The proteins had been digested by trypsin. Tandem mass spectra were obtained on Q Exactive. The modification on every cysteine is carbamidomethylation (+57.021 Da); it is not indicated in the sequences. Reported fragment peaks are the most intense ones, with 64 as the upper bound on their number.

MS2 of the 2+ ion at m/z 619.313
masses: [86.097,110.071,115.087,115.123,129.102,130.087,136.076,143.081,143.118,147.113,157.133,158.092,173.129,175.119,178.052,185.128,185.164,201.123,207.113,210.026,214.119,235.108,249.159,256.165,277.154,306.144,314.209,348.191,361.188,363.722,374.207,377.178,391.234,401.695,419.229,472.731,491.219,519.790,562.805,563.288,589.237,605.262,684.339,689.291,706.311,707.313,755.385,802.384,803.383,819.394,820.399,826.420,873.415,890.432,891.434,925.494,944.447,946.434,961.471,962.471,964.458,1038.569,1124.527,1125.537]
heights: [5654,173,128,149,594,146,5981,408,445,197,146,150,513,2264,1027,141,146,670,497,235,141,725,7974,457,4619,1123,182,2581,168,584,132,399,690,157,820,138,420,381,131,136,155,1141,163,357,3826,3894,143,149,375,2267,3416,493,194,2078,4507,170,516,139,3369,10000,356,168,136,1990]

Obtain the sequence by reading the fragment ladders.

Given a precursor m/z of 619.313 and a charge of 2+, the neutral mass equals 1236.611 Da.

From a start of water plus a proton (19.018), the y ions read from the C-terminal end:
y1 175.119: +156.101 = R
y3 377.178: +202.059 = a gap, perhaps A + M, or D + S
y4 491.219: +114.041 = N
y5 605.262: +114.043 = N
y6 706.311: +101.049 = T
y7 819.394: +113.083 = L/I
y8 890.432: +71.038 = A
y9 961.471: +71.039 = A
y10 1124.527: +163.056 = Y
Subtracting the last y ion from MH+: 113.09 = L/I

Here is the b series, read from the N-terminus and starting from a proton (1.007):
b2 277.154: +276.147 = a gap, perhaps L/I + Y
b3 348.191: +71.037 = A
b4 419.229: +71.038 = A

Together the steps give LYAALTNN<gap 202.059>R, with each open stretch written as its mass. Leu and Ile weigh the same, so both are written L.

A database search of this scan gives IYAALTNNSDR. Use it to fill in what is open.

- SD: calculated 202.059, observed 202.059
Total: 1236.610 Da calculated, 1236.611 Da from the precursor.

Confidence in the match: very strong, 99%
Fragment ions: 86.097 [Imm-L/I], 115.087 [internal-AA-CO], 136.076 [Imm-Y], 143.081 [internal-AA], 157.133 [internal-AL-CO], 158.092 [y1-NH3], 175.119 [y1], 185.128 [internal-AL], 207.113 [internal-YA-CO], 235.108 [internal-YA], 249.159 [a2], 256.165 [internal-AAL], 277.154 [b2], 306.144 [internal-YAA], 348.191 [b3], 377.178 [y3], 391.234 [a4], 419.229 [b4], 491.219 [y4], 605.262 [y5], 706.311 [y6], 819.394 [y7], 890.432 [y8], 944.447 [y9-NH3], 961.471 [y9], 1124.527 [y10]